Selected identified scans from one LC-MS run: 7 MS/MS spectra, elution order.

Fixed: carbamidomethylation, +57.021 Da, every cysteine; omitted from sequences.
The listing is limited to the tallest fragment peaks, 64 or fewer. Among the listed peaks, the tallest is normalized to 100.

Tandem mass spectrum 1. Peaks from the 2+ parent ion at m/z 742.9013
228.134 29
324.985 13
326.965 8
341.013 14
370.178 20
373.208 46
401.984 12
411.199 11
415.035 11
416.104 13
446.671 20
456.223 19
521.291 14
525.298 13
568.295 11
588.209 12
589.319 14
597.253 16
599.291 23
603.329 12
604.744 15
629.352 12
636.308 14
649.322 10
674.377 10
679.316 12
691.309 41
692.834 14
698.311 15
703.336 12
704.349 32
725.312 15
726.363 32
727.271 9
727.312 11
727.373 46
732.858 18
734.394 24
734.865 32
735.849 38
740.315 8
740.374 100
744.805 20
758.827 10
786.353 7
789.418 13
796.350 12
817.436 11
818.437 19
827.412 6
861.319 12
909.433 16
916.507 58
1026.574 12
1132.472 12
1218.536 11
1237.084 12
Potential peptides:
1. NINNIVLHGHPEK, firm
Peak labels:
916.507 y(8)
373.208 y(3)
704.349 y(6)
228.134 b(2)
734.394 p-NH3++
456.223 b(4)
817.436 y(7)

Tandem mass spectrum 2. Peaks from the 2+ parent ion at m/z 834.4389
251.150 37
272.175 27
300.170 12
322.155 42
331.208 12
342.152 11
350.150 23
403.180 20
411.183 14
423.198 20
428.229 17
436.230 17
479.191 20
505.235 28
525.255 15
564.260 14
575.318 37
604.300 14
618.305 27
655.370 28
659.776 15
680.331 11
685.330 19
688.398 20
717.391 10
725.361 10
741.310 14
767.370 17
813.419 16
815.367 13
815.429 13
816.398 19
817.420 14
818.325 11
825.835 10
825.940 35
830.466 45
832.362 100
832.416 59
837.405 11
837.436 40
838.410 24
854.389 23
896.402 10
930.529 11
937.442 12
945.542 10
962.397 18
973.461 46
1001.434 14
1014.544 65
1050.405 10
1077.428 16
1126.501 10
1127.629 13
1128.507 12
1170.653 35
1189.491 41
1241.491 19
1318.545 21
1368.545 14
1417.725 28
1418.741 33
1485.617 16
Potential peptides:
1. HLGDTSQVLLVTNDR, good
Peak labels:
830.466 y(7)
251.150 b(2)
825.940 p-NH3++
1417.725 y(13)
505.235 y(4)
838.410 b(8)
423.198 b(4)
604.300 y(5)
717.391 y(6)

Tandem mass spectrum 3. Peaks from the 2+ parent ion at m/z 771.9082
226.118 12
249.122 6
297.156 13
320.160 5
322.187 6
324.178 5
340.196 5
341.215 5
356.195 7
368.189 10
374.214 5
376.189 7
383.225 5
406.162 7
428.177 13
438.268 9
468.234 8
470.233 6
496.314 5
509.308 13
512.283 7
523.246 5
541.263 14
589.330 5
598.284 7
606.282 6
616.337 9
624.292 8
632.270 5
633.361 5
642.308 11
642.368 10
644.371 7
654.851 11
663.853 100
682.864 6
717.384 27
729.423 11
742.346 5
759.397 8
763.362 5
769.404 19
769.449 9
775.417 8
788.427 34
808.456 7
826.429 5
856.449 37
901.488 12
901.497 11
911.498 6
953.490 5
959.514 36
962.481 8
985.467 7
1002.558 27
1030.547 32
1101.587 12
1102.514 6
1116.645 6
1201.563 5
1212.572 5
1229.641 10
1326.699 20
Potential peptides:
1. SGDPALTLAGAVQSQK, good
Peak labels:
788.427 y(8)
1002.558 y(10)
717.384 y(7)
541.263 b(6)
428.177 b(5)
642.308 b(7)
901.497 y(9)
642.368 y(13)++
624.292 b(7)-H2O
356.195 internal GAVQ
523.246 b(6)-H2O
383.225 internal PALT
633.361 y(13)-H2O++
589.330 y(5)
826.429 b(9)
496.314 internal PALTL

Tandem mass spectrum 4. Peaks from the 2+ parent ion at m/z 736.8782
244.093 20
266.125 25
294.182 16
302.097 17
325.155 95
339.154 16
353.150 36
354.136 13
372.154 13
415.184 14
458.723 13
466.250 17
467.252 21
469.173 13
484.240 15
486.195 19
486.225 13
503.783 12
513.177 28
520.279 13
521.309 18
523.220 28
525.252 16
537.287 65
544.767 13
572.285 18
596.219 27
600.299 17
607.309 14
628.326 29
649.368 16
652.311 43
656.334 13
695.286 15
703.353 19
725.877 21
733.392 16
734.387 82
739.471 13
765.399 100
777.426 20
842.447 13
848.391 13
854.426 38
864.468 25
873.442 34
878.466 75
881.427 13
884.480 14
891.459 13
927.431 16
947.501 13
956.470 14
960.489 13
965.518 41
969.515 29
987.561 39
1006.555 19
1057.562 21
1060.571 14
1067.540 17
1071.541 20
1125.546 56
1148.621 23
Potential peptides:
1. DQQNPIQQFQVK, good
Peak labels:
987.561 y(8)
777.426 y(6)
244.093 b(2)
486.195 b(4)
521.309 y(4)
649.368 y(5)
469.173 b(4)-NH3
372.154 b(3)

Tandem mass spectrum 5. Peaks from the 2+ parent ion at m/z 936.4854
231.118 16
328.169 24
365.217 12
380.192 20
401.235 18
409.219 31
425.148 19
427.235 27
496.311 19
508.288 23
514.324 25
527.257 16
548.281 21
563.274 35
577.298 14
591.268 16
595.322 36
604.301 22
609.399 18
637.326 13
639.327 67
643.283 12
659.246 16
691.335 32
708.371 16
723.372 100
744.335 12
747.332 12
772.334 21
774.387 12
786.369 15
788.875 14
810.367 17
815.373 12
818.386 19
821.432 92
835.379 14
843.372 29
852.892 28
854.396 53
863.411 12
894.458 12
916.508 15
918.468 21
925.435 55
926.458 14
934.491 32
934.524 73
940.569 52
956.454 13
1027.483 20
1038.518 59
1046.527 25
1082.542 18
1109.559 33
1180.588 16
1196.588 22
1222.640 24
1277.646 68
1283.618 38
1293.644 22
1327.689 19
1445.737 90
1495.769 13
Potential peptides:
1. VMPVPAPPPLPSAGNEGNK, good
Peak labels:
723.372 y(15)++
821.432 y(17)++
1445.737 y(15)
1277.646 y(13)
639.327 y(13)++
595.322 b(6)
427.235 b(4)
328.169 b(3)
231.118 b(2)
1180.588 y(12)
365.217 internal PVPA

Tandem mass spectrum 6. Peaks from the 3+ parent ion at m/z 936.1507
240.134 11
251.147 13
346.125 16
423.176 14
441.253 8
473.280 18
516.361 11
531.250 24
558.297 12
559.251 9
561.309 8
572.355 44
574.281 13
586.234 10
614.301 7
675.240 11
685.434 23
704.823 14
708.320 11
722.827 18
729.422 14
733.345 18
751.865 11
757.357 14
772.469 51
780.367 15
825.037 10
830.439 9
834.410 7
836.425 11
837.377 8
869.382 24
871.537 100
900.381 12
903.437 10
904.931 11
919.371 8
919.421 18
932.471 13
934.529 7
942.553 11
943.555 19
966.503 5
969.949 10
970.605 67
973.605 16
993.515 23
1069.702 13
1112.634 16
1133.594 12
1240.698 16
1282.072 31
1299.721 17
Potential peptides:
1. YSIKDDLLDETDVDDVVVSLVNLAR, good
Peak labels:
871.537 y(8)
970.605 y(9)
772.469 y(7)
572.355 y(5)
869.382 b(15)++
685.434 y(6)
473.280 y(4)
1299.721 y(12)
346.125 internal DET
704.823 b(12)++

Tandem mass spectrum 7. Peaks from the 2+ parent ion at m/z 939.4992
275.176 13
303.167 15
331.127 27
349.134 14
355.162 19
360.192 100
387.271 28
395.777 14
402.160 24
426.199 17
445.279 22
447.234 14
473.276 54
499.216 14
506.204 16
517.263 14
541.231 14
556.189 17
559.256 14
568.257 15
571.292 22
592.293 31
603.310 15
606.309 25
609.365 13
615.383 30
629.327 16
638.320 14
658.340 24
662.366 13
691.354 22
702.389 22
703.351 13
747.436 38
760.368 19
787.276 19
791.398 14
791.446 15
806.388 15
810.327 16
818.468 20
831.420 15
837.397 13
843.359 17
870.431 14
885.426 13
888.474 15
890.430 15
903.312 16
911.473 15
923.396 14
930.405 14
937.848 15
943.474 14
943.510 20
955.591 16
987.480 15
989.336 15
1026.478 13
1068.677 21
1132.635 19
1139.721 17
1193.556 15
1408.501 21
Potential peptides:
1. (-17.03)-QSDAPQEALQVLDIVLR, good
Peak labels:
747.436 y(13)++
615.383 y(5)
387.271 y(3)
1068.677 y(9)
1139.721 y(10)
810.327 b(8)
955.591 y(8)

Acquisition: Taxonomy: Arabidopsis thaliana. The study asks how the kinetochore protein KNL2 is degraded in Arabidopsis and tests the role of the APC/C ubiquitin ligase. Tagged KNL2 was affinity-purified from Arabidopsis suspension cells, and the co-purified proteins were identified by gel-based LC-MS/MS to find interaction partners, including ubiquitin-pathway proteins. Sample conditions: extract: IgG bead affinity purification, in-gel tryptic digest. The protease here was trypsin. Data acquired on maXis.